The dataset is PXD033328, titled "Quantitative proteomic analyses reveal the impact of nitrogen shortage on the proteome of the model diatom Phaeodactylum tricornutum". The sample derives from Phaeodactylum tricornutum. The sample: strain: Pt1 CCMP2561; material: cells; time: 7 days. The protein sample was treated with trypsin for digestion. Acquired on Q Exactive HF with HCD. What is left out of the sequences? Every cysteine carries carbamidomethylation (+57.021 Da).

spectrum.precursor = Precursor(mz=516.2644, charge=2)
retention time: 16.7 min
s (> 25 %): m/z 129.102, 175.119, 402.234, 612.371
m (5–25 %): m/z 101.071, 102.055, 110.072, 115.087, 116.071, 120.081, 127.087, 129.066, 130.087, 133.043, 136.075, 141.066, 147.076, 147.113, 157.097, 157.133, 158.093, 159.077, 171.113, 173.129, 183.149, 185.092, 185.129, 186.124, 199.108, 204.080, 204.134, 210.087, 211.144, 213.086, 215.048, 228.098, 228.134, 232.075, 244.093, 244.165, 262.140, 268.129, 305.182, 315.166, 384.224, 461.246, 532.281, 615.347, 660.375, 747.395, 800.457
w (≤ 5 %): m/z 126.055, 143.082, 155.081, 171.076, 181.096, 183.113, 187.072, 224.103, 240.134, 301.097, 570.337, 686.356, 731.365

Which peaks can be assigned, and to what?
m/z 147.113: y1
m/z 204.134: y2
m/z 305.182: y3
m/z 402.234: y4
m/z 612.371: y6
m/z 800.457: y8
m/z 232.075: b2
m/z 129.102: y1-H2O
m/z 130.087: y1-NH3
m/z 186.124: y2-H2O
m/z 384.224: y4-H2O
m/z 301.097: b3-H2O
m/z 204.080: a2
m/z 133.043: imm(C(cam))

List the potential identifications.
ACSTPLPTGK
Confidence in the match: 0.99
Other contenders: none

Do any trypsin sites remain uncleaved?
The peptide contains none.

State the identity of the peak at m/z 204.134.
m/z 204.134 is identified as y2, representing the last 2 residues (GK), charge 1+.